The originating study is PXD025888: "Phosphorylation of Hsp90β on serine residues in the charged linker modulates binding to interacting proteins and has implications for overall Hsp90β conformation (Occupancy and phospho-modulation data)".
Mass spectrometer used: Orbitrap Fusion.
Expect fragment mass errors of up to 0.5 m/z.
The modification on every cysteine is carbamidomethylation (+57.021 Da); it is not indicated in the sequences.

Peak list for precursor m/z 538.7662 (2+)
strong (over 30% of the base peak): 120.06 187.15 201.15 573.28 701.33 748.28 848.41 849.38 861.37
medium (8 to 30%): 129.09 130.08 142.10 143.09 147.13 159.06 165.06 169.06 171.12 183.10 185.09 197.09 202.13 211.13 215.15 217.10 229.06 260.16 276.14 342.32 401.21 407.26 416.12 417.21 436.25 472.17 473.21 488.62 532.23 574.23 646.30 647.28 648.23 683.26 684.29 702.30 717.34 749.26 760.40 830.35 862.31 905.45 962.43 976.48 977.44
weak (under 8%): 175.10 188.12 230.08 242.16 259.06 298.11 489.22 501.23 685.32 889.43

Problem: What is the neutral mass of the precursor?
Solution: 1075.518 Da, from (m/z − 1.00728) × 2.

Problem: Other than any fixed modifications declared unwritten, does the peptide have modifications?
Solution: Yes, it has a heavy SILAC label on R9.

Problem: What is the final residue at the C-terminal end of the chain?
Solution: Arginine (R)

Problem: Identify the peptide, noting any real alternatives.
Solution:
* EVFQTASER(+10) | 99%

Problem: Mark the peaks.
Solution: 185.09 [y1 +R(+10)] | 401.21 [y3 +SE] | 472.17 [y4 +A] | 573.28 [y5 +T] | 701.33 [y6 +Q] | 848.41 [y7 +F] | 229.06 [b2 +EV] | 684.29 [y6-NH3] | 830.35 [y7-H2O] | 211.13 [b2-H2O] | 201.15 [a2] | 120.06 [F immonium] | 473.21 [y4 isotope] | 574.23 [y5 isotope] | 685.32 [y6-NH3 isotope] | 702.30 [y6 isotope] | 849.38 [y7 isotope]